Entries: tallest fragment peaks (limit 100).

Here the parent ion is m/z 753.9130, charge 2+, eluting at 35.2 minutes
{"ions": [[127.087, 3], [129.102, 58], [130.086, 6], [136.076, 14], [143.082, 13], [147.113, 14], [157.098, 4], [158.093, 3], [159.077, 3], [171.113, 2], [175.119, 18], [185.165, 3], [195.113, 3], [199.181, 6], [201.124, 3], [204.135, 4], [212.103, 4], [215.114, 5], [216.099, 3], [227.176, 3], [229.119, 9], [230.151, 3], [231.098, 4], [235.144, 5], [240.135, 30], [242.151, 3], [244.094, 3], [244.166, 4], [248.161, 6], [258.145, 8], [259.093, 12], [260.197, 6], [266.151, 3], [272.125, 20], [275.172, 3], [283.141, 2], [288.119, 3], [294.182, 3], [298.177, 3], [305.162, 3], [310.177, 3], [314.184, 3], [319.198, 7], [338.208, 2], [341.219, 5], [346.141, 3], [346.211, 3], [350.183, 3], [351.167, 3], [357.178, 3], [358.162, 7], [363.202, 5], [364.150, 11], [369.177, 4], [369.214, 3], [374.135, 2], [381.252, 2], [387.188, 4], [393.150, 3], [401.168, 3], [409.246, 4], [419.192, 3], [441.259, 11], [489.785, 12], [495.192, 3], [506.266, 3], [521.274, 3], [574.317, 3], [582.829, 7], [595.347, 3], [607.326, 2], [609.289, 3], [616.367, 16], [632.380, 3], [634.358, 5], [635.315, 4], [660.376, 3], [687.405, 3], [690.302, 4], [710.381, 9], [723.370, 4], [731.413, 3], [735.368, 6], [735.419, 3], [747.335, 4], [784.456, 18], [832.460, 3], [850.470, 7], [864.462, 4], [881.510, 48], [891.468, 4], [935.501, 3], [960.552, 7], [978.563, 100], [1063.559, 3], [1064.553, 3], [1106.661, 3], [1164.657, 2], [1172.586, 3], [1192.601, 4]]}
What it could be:
#1 [Carbamyl]-VEEKPPPAPSIATK | almost certain, 99%
PTMs: carbamylation on the N-terminus | Chemical formula: C67H111N17O22 | Calculated mass: 1505.8090 Da | Precursor error: +1.7 ppm | Matched intensity: 61% | Bond coverage: 11 of 13 | Protein: Protein PRRC2C (PRRC2C, Q9Y520) | Protein's organism: Homo sapiens | Measured neutral mass: 1505.811 Da | Order not shown by the fragments: P9-I11
What each peak is:
  129.102 y1-H2O
  130.086 y1-NH3
  143.082 b1
  147.113 y1
  195.113 PP internal
  201.124 SI internal
  230.151 y2-H2O
  231.098 EE-CO internal
  240.135 EK-H2O internal
  248.161 y2
  258.145 EK internal
  259.093 EE internal
  266.151 PPA internal
  272.125 b2
  298.177 PSI internal
  319.198 y3
  363.202 PPPA internal
  369.177 EEK-H2O internal
  369.214 APSI internal
  387.188 EEK internal
  401.168 b3
  441.259 y9(2+)
  489.785 y10(2+)
  609.289 b5-NH3
  616.367 y6
  687.405 y7
  723.370 b6
  784.456 y8
  881.510 y9
  960.552 y10-H2O
  978.563 y10
  1106.661 y11

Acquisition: The biological material was derived from Homo sapiens. The proteins underwent trypsin digestion. Dissociation method: HCD.